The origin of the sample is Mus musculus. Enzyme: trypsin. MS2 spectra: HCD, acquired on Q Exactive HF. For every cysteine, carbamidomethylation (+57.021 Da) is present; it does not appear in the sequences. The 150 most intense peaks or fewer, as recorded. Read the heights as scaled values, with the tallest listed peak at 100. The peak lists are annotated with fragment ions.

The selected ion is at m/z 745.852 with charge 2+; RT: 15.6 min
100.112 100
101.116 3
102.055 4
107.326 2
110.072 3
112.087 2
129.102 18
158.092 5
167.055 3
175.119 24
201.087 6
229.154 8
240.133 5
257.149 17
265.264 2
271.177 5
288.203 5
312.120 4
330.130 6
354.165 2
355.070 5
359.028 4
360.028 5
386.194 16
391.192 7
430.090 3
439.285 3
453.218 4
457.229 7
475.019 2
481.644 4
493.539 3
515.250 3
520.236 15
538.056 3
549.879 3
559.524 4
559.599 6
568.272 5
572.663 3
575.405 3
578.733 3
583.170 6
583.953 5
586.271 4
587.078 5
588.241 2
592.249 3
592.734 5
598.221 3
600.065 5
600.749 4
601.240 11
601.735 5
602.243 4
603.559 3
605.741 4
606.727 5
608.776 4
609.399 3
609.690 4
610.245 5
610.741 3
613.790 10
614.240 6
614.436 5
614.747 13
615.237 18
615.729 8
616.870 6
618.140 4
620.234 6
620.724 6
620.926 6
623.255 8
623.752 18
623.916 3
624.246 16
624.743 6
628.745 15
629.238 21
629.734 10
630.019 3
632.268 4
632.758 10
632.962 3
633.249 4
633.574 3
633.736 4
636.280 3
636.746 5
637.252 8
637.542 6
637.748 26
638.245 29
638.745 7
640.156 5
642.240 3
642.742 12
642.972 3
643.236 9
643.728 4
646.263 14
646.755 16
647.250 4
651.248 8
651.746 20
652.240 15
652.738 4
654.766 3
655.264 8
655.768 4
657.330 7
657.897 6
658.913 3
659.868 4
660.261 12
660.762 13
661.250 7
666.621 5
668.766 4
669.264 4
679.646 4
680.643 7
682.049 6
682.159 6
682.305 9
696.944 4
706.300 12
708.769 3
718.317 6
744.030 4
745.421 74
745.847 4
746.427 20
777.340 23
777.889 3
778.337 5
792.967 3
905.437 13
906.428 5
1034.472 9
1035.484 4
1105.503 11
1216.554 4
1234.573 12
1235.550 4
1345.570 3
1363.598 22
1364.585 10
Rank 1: none found
Neutral mass: 1489.689 Da